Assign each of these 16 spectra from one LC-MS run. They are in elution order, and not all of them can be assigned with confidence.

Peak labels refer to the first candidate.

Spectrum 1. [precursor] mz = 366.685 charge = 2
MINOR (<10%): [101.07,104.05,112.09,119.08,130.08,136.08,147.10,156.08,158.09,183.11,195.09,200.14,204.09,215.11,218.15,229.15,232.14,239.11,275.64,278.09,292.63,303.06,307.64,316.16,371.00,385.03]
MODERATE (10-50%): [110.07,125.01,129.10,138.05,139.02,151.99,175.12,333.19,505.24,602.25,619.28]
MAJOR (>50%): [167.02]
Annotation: 175.12 (y1 +R) | 232.14 (y2 +G) | 333.19 (y3 +T) | 505.24 (y5 +GD) | 619.28 (y6 +N) | 158.09 (y1-NH3) | 215.11 (y2-NH3) | 316.16 (y3-NH3) | 602.25 (y6-NH3) | 200.14 (a2) | 112.09 (immonium R-NH3)
ID: LNGDTGR
Posterior probability: 95%
Lower-ranked matches: none
Protein match: Major outer membrane protein (porA, P80672); Residues: 329-335; Protein's organism: Campylobacter jejuni

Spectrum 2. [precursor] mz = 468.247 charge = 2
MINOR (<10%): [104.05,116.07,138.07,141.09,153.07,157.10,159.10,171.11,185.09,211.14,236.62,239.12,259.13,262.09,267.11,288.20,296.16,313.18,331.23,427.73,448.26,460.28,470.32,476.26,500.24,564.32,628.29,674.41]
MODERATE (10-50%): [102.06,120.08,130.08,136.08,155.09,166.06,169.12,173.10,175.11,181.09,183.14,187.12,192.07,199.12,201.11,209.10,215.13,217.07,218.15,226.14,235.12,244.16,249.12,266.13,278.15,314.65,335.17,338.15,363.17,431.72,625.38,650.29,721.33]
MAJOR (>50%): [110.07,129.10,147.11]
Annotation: 147.11 (y1 +K) | 218.15 (y2 +A) | 331.23 (y3 +I) | 460.28 (y4 +E) | 674.41 (y6 +TL) | 262.09 (b2 +M(+15.99)N) | 102.06 (immonium E) | 104.05 (immonium M)
ID: M(+15.99)NTLEIAK
Posterior probability: 70%
Lower-ranked matches: none

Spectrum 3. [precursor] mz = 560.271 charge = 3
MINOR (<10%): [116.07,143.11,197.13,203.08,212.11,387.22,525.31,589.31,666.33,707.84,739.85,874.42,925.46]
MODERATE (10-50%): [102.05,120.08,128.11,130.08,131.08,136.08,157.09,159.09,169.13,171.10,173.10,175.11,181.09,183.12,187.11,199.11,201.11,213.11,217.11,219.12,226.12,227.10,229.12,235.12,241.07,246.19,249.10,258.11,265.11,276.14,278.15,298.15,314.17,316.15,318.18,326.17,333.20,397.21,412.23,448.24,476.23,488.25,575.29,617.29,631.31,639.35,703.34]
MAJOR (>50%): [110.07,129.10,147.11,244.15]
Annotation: 147.11 (y1 +K) | 488.25 (y4 +PM(+15.99)P) | 575.29 (y5 +S) | 666.33 (y12++) | 739.85 (y13++ +M(+15.99)) | 925.46 (y9-CH4SO) | 707.84 (y13-CH4SO++)
ID: VTM(+15.99)VDKDGLESPM(+15.99)PK
Posterior probability: 65%
Lower-ranked matches: none

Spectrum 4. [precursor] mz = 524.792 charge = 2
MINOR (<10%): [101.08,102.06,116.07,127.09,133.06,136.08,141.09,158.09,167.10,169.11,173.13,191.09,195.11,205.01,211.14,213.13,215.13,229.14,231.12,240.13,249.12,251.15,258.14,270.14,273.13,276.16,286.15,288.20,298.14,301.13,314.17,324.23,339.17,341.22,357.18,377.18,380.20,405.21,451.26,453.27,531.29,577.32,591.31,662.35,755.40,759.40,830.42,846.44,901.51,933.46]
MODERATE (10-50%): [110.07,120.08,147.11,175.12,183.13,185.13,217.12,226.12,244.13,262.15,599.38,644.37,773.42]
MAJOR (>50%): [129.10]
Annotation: 175.12 (y1 +R) | 288.20 (y2 +I) | 531.29 (y4 +NE) | 644.37 (y5 +I) | 773.42 (y6 +E) | 901.51 (y7 +K) | 451.26 (y7++) | 405.21 (b3 +FKE) | 158.09 (y1-NH3) | 755.40 (y6-H2O) | 339.17 (int. EIN-H2O) | 357.18 (int. EIN) | 102.06 (immonium E) | 120.08 (immonium F)
ID: FKEINEIR
Posterior probability: 95%
Lower-ranked matches: none

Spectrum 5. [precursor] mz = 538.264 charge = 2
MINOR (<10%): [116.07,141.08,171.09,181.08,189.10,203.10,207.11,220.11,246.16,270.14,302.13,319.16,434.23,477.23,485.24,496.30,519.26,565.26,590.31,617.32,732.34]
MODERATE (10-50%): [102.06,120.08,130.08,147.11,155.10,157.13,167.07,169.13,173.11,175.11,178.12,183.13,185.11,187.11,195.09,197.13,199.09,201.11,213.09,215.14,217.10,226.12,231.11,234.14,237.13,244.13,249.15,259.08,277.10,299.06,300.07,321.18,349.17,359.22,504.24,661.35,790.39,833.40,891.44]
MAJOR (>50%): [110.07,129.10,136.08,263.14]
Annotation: 319.16 (y3 +GDK) | 504.24 (y5 +AN) | 617.32 (y6 +I) | 732.34 (y7 +D) | 833.40 (y8 +T) | 244.13 (y2-H2O) | 302.13 (y3-NH3) | 215.14 (a2)
ID: EITDIANGDK
Posterior probability: 80%
Lower-ranked matches: none

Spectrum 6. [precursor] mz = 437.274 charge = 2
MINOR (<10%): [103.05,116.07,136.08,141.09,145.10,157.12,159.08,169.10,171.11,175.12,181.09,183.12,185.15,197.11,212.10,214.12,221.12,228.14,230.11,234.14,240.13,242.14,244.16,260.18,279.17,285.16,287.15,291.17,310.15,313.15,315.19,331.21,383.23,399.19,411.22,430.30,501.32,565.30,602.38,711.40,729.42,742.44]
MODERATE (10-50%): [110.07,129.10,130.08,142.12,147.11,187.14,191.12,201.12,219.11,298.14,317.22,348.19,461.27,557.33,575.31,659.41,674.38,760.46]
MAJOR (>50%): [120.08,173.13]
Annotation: 147.11 (y1 +K) | 317.22 (y3 +GL) | 430.30 (y4 +I) | 602.38 (y6 +TA) | 659.41 (y7 +G) | 760.46 (y8 +T) | 557.33 (b6) | 129.10 (y1-H2O) | 742.44 (y8-H2O) | 244.16 (a3)
ID: ITGTAIGLK
Posterior probability: 90%
Lower-ranked matches: none
Protein match: Large ribosomal subunit protein bL25 (rplY, A8FKA0); Residues: 104-112; Protein's organism: Campylobacter jejuni

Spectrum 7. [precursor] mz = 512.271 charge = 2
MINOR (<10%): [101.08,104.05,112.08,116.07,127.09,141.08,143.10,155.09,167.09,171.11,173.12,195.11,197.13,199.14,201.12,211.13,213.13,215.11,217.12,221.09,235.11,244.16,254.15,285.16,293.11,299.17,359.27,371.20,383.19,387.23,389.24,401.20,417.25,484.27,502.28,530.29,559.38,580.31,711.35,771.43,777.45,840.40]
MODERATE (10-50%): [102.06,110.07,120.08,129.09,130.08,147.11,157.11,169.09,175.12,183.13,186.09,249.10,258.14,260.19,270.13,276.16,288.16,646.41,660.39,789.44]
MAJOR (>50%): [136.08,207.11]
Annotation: 276.16 (y2 +EK) | 389.24 (y3 +I) | 660.39 (y6 +ASL) | 789.44 (y7 +E) | 235.11 (b2 +AY) | 258.14 (y2-H2O) | 771.43 (y7-H2O) | 207.11 (a2) | 401.20 (int. EASL) | 102.06 (immonium E) | 136.08 (immonium Y)
ID: AYEASLIEK
Posterior probability: 55%
Lower-ranked matches: none

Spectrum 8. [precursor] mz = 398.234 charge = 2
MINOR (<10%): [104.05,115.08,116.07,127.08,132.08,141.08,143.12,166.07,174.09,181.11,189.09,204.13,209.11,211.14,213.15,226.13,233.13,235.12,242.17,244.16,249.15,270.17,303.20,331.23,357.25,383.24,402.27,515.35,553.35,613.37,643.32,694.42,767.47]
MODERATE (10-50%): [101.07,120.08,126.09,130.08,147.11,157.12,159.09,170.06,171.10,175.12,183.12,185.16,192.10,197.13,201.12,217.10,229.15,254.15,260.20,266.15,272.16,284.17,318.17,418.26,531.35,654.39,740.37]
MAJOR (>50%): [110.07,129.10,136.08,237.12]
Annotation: 147.11 (y1 +K) | 260.20 (y2 +I) | 331.23 (y3 +A) | 418.26 (y4 +S) | 531.35 (y5 +L) | 694.42 (y6 +Y) | 201.12 (y4-NH3++) | 237.12 (a2) | 254.15 (int. LSA-H2O) | 272.16 (int. LSA) | 136.08 (immonium Y)
ID: TYLSAIK
Posterior probability: 95%
Lower-ranked matches: none

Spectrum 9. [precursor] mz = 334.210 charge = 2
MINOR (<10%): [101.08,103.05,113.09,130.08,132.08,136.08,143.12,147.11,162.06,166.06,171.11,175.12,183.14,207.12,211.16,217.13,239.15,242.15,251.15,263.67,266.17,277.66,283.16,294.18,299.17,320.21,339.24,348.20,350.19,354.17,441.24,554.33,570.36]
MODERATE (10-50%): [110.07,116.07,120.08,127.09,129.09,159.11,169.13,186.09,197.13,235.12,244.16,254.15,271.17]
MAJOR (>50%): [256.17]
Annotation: nothing assigned
ID: no reliable match

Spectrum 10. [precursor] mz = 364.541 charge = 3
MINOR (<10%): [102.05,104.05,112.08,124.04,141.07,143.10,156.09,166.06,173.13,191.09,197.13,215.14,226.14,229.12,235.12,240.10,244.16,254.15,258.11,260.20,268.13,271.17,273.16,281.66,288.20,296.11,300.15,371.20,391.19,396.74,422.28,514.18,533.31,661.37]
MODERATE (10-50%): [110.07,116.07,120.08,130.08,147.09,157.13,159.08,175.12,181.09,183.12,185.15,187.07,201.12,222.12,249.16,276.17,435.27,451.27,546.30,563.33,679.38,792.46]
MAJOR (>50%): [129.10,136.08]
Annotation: 422.28 (y3 +FKK) | 679.38 (y5 +EQ) | 792.46 (y6 +L) | 396.74 (y6++) | 229.12 (b2 +LD) | 300.15 (b3 +A) | 533.31 (y4-NH3) | 661.37 (y5-H2O) | 201.12 (a2) | 120.08 (immonium F)
ID: LDALEQFKK
Posterior probability: 65%
Lower-ranked matches: none

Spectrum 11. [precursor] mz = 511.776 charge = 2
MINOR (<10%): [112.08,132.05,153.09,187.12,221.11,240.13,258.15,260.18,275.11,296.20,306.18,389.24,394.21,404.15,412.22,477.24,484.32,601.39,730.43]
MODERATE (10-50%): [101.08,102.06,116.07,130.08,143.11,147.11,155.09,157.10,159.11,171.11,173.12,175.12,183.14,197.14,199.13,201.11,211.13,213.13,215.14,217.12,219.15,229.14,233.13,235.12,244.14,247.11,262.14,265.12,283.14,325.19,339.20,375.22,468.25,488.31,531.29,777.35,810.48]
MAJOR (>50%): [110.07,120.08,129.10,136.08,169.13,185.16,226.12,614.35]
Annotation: 147.11 (y1 +K) | 262.14 (y2 +D) | 375.22 (y3 +I) | 488.31 (y4 +I) | 601.39 (y5 +I) | 730.43 (y6 +E) | 275.11 (b2-H2O) | 404.15 (b3-H2O) | 102.06 (a1) | 265.12 (a2) | 136.08 (immonium Y)
ID: EYEIIIDK
Posterior probability: 45%
Lower-ranked matches: EYELIIDK (45%)
The sequence fits with Ile and with Leu.

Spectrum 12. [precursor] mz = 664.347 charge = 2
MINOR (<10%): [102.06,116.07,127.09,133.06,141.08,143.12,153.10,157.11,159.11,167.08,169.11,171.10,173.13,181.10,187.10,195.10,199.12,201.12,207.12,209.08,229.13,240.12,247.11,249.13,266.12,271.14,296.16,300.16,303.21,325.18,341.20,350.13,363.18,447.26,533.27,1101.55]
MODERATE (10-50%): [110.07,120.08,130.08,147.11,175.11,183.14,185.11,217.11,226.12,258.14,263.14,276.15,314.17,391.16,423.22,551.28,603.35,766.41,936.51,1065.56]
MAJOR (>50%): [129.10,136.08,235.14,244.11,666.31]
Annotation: 447.26 (y4) | 603.35 (y6 +GV) | 766.41 (y7 +Y) | 936.51 (y9 +GI) | 1065.56 (y10 +E) | 263.14 (b2 +VY) | 129.10 (y1-H2O) | 235.14 (a2) | 271.14 (int. GVN) | 300.16 (int. EGI) | 350.13 (int. YEG) | 102.06 (immonium E) | 136.08 (immonium Y)
ID: VYEGIYGVNVSK
Posterior probability: 70%
Lower-ranked matches: none

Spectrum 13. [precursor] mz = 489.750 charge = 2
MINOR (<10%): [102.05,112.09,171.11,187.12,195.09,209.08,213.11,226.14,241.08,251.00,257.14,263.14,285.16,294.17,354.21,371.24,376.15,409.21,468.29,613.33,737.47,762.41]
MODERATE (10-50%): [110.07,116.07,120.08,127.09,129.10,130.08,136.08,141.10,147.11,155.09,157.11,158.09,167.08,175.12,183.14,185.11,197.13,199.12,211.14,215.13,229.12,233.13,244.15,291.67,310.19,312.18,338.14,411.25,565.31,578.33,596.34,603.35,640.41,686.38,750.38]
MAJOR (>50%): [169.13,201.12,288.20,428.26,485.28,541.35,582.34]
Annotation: 175.12 (y1 +R) | 288.20 (y2 +L) | 603.35 (y5 +ISD) | 750.38 (y6 +M(+15.99)) | 376.15 (b3 +DLM(+15.99)) | 157.11 (y1-H2O) | 158.09 (y1-NH3) | 686.38 (y6-CH4SO) | 201.12 (a2)
ID: DLM(+15.99)ISDLR
Posterior probability: 60%
Lower-ranked matches: none

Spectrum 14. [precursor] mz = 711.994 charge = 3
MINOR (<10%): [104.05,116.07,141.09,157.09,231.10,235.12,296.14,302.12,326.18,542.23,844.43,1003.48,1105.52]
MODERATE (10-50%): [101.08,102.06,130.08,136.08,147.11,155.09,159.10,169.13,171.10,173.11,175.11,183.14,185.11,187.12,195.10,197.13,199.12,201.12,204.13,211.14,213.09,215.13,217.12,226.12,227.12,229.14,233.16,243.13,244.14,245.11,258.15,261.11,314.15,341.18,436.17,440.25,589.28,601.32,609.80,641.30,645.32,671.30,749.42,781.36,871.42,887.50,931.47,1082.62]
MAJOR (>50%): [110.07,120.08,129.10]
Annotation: 204.13 (y2 +GK) | 645.32 (y6) | 1003.48 (y9 +PNF) | 211.14 (b2 +LP) | 130.08 (y1-NH3) | 102.06 (immonium E) | 104.05 (immonium M) | 110.07 (immonium H) | 120.08 (immonium F)
ID: LPMFNHEDFPNFPNTEGK
Posterior probability: 50%
Lower-ranked matches: none

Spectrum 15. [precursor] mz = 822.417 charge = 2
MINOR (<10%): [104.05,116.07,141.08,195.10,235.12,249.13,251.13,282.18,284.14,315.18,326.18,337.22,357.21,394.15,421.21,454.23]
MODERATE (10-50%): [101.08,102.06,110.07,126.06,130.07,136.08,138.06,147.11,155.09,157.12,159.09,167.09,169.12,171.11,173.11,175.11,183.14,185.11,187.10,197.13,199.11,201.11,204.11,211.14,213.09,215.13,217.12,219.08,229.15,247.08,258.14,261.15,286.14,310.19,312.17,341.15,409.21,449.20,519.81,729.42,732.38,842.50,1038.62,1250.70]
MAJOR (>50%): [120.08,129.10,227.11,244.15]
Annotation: 729.42 (y7) | 842.50 (y8 +I) | 1038.62 (y10 +PV) | 519.81 (y10++) | 1250.70 (y12 +PD) | 247.08 (b2 +MD) | 394.15 (b3 +F) | 102.06 (immonium E) | 104.05 (immonium M) | 120.08 (immonium F)
ID: MDFPDPVISVAVEPK
Posterior probability: 40%
Lower-ranked matches: none

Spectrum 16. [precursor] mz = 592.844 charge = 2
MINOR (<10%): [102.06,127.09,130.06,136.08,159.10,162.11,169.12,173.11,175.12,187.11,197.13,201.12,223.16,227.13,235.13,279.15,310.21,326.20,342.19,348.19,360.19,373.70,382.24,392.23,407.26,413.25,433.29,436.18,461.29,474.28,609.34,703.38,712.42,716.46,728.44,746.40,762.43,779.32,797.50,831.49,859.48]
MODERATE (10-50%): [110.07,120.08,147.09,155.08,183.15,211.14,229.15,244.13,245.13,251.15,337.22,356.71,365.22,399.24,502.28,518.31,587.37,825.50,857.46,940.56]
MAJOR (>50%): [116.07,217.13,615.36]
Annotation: nothing assigned
ID: unassigned

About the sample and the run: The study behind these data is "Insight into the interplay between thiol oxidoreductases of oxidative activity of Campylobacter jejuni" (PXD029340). The sample under study is from Campylobacter jejuni subsp. jejuni 81116. The study characterises the oxidative Dsb disulfide-bond system of Campylobacter jejuni, combining structural and biochemical work on two monomeric DsbA proteins. Comparative proteomics of periplasmic extracts compared wild-type cells with a double mutant lacking DsbA1 and C8J_1298, with three biological replicates each, to identify Dsb substrates. Conditions of this sample: strain: 81116; genome: CP000814; material: cells; extract: periplasmic proteins (osmotic shock, TCA precipitation); medium: BHI with 5% fetal bovine serum; time: 16-18 h; setting: microaerobic, 37 °C. Peptides were produced with trypsin as the protease. What were the spectra measured on? Q Exactive.